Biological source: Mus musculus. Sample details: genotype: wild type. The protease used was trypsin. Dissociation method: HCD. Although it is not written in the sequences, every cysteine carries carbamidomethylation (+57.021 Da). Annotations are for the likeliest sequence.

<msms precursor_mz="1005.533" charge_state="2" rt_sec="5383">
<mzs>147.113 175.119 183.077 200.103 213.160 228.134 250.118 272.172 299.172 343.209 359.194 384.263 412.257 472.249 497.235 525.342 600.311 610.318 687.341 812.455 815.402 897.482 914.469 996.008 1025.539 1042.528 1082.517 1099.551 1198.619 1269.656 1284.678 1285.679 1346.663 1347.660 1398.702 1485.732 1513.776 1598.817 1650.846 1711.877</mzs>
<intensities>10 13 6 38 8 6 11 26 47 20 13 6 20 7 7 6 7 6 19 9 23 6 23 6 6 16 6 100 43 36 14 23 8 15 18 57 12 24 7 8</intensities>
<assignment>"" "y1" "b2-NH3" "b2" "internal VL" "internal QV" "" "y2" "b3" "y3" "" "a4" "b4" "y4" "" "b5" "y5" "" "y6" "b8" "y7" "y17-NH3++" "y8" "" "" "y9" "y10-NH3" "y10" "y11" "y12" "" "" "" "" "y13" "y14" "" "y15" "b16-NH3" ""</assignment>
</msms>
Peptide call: AQVLLSEAVGQVQSQEAPR (prob. 99%)
Mods: none
Elemental formula: C85H144N26O30
Calculated monoisotopic mass: 2009.0542 Da
Explained intensity: 81%
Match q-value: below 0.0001
Source protein: Separin (Espl1, P60330)
Position in protein: 1865-1883
Taxon: Mus musculus